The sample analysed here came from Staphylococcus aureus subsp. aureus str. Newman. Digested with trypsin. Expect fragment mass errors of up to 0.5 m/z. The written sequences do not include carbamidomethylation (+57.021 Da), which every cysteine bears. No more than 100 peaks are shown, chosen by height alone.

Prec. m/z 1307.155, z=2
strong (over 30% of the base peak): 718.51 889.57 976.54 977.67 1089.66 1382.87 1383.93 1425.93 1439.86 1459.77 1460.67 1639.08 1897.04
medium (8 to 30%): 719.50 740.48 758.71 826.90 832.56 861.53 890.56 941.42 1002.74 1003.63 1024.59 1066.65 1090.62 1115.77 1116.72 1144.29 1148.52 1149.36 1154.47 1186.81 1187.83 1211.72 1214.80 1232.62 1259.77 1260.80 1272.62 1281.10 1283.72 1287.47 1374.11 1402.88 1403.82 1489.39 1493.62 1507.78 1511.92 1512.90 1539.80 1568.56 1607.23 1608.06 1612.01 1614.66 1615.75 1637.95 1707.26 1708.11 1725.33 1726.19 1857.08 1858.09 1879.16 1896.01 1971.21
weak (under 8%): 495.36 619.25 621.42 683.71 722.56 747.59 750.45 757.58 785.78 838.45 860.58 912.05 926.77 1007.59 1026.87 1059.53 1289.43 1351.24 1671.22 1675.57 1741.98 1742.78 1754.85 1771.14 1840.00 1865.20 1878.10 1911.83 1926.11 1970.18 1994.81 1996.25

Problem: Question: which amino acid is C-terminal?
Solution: R (arginine).

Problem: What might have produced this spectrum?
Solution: DVNTLTIDTEEPVALIGNPPYGER
Confidence: near certain
Alternative assignments: none found

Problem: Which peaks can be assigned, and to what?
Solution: y6 at 718.51, y13 at 1382.87, y8 at 889.57, y13 13C at 1383.93, y8 13C at 890.56, y9 at 1002.74, b18 at 1896.01, y14 at 1511.92, y17 at 1857.08, y14 13C at 1512.90, y11 at 1186.81, y10 at 1115.77, b11-NH3 at 1214.80, y11 13C at 1187.83, y6 13C at 719.50, y9 13C at 1003.63, b18-NH3 at 1879.16, y17 13C at 1858.09, y7 at 832.56, b15 at 1612.01, b7-NH3 at 740.48, y10 13C at 1116.72, b18-H2O at 1878.10, y16 at 1741.98, y5 at 621.42, y16 13C at 1742.78, y18 at 1970.18, b7 at 757.58, y14-H2O^2+ at 747.59, y17-NH3 at 1840.00

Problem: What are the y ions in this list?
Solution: y5, y6, y7, y8, y9, y10, y11, y13, y14, y16, y17 and y18.

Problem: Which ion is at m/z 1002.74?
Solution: The ion y9 accounts for m/z 1002.74: the last 9 residues (IGNPPYGER), charge 1+.

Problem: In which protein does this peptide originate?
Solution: Uncharacterized protein (NWMN_1354, A0A0H3KCS1), residues 285 to 308.